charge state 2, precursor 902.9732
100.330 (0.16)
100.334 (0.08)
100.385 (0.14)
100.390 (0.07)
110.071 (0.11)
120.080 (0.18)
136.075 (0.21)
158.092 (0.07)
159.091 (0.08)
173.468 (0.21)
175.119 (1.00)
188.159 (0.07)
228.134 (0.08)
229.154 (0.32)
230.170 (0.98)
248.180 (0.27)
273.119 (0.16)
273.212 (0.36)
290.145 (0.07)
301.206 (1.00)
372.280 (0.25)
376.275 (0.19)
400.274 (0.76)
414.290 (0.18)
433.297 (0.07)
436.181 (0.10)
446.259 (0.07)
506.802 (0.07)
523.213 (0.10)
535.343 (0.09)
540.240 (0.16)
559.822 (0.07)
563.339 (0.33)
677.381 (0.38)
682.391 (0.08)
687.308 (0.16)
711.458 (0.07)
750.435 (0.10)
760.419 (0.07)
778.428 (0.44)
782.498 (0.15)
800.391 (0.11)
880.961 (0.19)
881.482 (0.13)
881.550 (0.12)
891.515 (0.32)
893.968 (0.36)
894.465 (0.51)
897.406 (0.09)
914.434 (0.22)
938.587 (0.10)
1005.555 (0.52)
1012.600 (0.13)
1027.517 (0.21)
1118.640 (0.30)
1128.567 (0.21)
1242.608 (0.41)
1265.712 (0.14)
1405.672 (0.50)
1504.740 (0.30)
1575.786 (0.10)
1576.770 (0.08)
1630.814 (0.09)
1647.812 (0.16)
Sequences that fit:
  [+229.1629]-AVYNTLNLFSYDR, probability 99%
PTMs: a TMT 6/10/11-plex tag on the N-terminus; Molecular formula: C80[13C]4H126N19[15N]O24; From protein: V-type proton ATPase subunit a (CTHT_0006730, G0RYH7); Measured neutral mass: 1803.932 Da
Peak labels:
  120.080 imm. F
  136.075 imm. Y
  158.092 y1-NH3+
  175.119 y1+
  228.134 LN internal
  230.170 tag ion
  273.119 y2-NH3+
  273.212 a1+
  290.145 y2+
  301.206 b1+
  372.280 a2+
  400.274 b2+
  436.181 y3-NH3+
  523.213 y4-NH3+
  535.343 a3+
  540.240 y4+
  563.339 b3+
  677.381 b4+
  687.308 y5+
  750.435 a5+
  760.419 b5-H2O+
  778.428 b5+
  800.391 y6+
  891.515 b6+
  893.968 prec-H2O++
  894.465 prec-NH3++
  897.406 y7-NH3+
  914.434 y7+
  1005.555 b7+
  1027.517 y8+
  1118.640 b8+
  1128.567 y9+
  1242.608 y10+
  1265.712 b9+
  1405.672 y11+
  1504.740 y12+
  1630.814 b12+

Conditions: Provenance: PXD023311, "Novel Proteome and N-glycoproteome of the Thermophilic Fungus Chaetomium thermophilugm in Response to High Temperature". Biological source: Thermochaetoides thermophila. The study asks how the thermophilic fungus Chaetomium thermophilum adapts to high temperature. Mycelia grown for 3 days at the minimum, optimum and maximum growth temperatures (30, 50 and 55 °C) were compared by TMT-labelled quantitative proteomics and HILIC-enriched N-glycoproteomics. The sample: strain: CGMCC 3.17990; material: mycelium; medium: CCM medium; time: 3 days growth; temperature: 30, 50 and 55 °C mixed in one TMT set; fraction: 6. The protease used was trypsin. Data were collected with HCD fragmentation on Q Exactive Plus.